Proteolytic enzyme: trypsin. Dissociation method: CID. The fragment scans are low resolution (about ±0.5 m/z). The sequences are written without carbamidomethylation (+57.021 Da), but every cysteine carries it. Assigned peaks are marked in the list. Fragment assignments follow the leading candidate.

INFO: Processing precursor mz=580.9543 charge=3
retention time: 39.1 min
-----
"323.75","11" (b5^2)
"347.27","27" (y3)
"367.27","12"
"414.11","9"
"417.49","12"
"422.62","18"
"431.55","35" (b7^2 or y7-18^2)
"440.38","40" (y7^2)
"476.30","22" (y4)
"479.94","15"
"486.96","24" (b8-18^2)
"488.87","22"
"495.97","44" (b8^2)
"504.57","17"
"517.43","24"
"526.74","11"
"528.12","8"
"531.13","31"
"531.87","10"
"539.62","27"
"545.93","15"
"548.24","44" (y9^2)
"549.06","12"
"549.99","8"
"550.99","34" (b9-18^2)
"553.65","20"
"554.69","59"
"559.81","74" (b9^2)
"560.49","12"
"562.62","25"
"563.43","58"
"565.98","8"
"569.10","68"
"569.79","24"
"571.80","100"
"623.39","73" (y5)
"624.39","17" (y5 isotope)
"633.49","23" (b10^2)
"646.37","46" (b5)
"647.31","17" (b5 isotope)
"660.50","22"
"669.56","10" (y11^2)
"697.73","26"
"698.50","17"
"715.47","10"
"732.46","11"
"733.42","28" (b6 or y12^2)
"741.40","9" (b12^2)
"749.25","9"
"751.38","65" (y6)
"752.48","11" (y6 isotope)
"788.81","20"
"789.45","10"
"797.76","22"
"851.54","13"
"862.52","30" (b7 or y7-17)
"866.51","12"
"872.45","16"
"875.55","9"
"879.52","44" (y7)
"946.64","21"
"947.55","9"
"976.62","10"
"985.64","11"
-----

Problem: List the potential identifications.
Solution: M(ox)KQLESEQQFESLK 99%

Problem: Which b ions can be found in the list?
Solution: b5, b8, b9, b10 and b12.